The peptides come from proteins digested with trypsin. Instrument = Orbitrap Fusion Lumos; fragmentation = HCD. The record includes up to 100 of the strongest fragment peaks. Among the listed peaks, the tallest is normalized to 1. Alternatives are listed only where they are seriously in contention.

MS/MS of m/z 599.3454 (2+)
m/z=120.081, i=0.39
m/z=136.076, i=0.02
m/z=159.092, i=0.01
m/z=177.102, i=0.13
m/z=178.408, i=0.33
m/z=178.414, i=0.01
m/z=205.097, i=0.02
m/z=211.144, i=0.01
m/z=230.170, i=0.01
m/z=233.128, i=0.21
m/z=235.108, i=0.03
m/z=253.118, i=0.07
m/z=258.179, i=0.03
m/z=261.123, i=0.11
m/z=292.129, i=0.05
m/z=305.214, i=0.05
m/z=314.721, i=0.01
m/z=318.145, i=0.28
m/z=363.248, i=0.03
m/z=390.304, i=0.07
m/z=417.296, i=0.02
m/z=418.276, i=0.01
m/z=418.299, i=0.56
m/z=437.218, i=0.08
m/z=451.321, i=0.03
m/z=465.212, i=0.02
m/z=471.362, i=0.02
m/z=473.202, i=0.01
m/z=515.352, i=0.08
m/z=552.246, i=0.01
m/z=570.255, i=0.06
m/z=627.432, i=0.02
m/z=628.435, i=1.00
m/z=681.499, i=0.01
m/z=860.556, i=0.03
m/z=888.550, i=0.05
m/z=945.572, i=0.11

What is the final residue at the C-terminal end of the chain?
Serine, i.e. S.

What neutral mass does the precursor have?
1196.676 Da, which is the difference m/z − 1.00728 multiplied by 2.

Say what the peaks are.
- 253.118: y2
- 473.202: y4
- 570.255: y5
- 418.299: b1
- 515.352: b2
- 628.435: b3
- 888.550: b5
- 945.572: b6
- 235.108: y2-H2O
- 292.129: y3-H2O
- 552.246: y5-H2O
- 390.304: a1
- 860.556: a5
- 177.102: internal GF-CO
- 205.097: internal GF
- 211.144: internal PL
- 233.128: internal PY-CO
- 261.123: internal PY
- 318.145: internal PYG
- 465.212: internal PYGF
- 120.081: immonium F
- 136.076: immonium Y
- 305.214: whole tag

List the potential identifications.
(tmtpro)-LPLPYGFS
ID confidence: 99%

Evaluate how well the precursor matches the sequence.
The theoretical m/z is 599.3456, which gives an error of -0.3 ppm.